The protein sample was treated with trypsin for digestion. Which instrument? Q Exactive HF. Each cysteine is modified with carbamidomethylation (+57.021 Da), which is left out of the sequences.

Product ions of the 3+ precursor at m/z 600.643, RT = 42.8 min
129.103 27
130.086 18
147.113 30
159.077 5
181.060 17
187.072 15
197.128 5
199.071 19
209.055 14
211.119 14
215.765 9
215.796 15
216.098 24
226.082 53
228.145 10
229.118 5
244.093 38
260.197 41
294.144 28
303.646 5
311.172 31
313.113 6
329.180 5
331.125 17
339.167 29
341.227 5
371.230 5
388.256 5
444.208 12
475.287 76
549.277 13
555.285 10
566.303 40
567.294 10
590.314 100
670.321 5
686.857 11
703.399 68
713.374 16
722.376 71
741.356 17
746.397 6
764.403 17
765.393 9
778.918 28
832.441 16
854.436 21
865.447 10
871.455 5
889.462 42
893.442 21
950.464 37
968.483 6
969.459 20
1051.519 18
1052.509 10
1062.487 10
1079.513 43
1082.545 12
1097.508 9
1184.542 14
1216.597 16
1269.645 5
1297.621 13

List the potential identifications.
ENIARPTEGEIDSQLK - 0.99

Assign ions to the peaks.
129.103 y1-H2O
130.086 y1-NH3
147.113 y1
159.077 int(EG-CO)
187.072 int(EG)
216.098 a2
226.082 b2-H2O
228.145 int(AR)
229.118 int(ID)
244.093 b2
260.197 y2
313.113 int(DSQ-H2O)
329.180 a3
331.125 int(DSQ)
339.167 b3-H2O
341.227 int(IAR)
371.230 y3-NH3
388.256 y3
444.208 int(IDSQ)
475.287 y4
566.303 b5-H2O
567.294 b5-NH3
590.314 y5
686.857 y12²⁺
703.399 y6
713.374 y13-H2O²⁺
722.376 y13²⁺
764.403 b7-H2O
765.393 b7-NH3
778.918 y14²⁺
832.441 y7
871.455 y8-H2O
889.462 y8
893.442 b8-H2O
950.464 b9-H2O
968.483 b9
1079.513 b10-H2O
1216.597 y11

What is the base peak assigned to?
At m/z 590.314: y5, corresponding to the last 5 residues (DSQLK), charge 1+.